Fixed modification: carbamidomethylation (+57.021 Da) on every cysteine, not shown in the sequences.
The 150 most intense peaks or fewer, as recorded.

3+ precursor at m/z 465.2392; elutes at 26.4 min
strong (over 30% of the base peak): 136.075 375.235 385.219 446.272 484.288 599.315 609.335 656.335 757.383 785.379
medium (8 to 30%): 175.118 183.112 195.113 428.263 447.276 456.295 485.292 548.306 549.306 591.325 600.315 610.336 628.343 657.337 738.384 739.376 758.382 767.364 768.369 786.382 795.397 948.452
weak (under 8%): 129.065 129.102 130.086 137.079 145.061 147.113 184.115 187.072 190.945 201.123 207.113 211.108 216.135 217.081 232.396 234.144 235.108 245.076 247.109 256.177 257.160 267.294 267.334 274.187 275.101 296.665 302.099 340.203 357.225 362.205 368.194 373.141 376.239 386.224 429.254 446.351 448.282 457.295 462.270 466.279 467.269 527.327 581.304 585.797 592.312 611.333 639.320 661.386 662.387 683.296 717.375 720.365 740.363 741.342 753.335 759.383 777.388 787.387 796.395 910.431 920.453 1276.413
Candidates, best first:
1. RVEVN(deam)GEYATVR | 99%
PTMs: deamidation on N5 | Calculated mass: 1392.6997 Da | Intensity explained: 85% | Cleavages seen: 10 of 11 | Observed mass: 1392.696 Da
Assignments:
136.075	imm Y
137.079	imm Y 13C
175.118	y1
183.112	TV-H2O internal
184.115	TV-H2O internal 13C
187.072	GE internal
201.123	TV internal
207.113	YA-CO internal
235.108	YA internal
256.177	b2
257.160	y2-NH3
274.187	y2
302.099	N(deam)GE internal
357.225	a3
368.194	b3-NH3
375.235	y3
376.239	y3 13C
385.219	b3
386.224	b3 13C
428.263	y4-H2O
446.272	y4
447.276	y4 13C
448.282	y4 13C2
456.295	a4
457.295	a4 13C
484.288	b4
485.292	b4 13C
581.304	b5-H2O
591.325	y5-H2O
592.312	y5-NH3
599.315	b5
600.315	b5 13C
609.335	y5
610.336	y5 13C
628.343	a6
656.335	b6
657.337	b6 13C
720.365	y6-H2O
738.384	y6
757.383	a7
758.382	a7 13C
759.383	a7 13C2
767.364	b7-H2O
768.369	b7-H2O 13C
777.388	y7-H2O
785.379	b7
786.382	b7 13C
787.387	b7 13C2
795.397	y7
796.395	y7 13C
910.431	y8

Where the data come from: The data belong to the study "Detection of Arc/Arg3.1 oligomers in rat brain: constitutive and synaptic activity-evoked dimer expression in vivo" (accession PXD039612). Sample origin: Rattus norvegicus. The protein sample was treated with trypsin for digestion. Peptides were fragmented with HCD and the spectra were recorded on Orbitrap Exploris 480.